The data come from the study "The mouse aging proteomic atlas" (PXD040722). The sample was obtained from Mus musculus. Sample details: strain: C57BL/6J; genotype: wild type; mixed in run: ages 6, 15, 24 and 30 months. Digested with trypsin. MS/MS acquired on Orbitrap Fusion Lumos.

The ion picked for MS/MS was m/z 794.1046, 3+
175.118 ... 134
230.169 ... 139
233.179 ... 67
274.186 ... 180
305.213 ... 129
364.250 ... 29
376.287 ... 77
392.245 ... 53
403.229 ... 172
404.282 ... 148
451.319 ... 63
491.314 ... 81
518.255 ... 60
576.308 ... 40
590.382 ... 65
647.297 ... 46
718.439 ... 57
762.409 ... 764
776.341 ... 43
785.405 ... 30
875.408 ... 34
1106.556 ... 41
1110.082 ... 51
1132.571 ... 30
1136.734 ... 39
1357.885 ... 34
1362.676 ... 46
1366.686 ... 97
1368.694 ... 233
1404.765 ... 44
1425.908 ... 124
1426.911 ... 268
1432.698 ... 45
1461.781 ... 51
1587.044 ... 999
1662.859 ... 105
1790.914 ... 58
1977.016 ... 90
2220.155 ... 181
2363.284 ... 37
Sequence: [TMTpro]-VSVQGGSGPK[TMTpro]VEEDEVR, almost certain, 99%
Modifications: a TMTpro tag on the N-terminus and a TMTpro tag on K10 | Elemental formula: C89[13C]14H172N24[15N]4O35 | Theoretical neutral mass: 2379.2891 Da | Mass error: +1.2 ppm | Share of listed intensity explained: 32% | Backbone bonds with an ion: 13 of 16 | Species: Mus musculus | Stretches of unproven order: G5-S7, P9-K10
Identified fragments: 175.118 y1, 274.186 y2, 403.229 y3, 518.255 y4, 647.297 y5, 776.341 y6, 875.408 y7, 1404.765 y9, 1461.781 y10, 1662.859 y13, 1790.914 y14, 1977.016 y16, 404.282 b1, 491.314 b2, 590.382 b3, 718.439 b4, 376.287 a1, 305.213 tag ion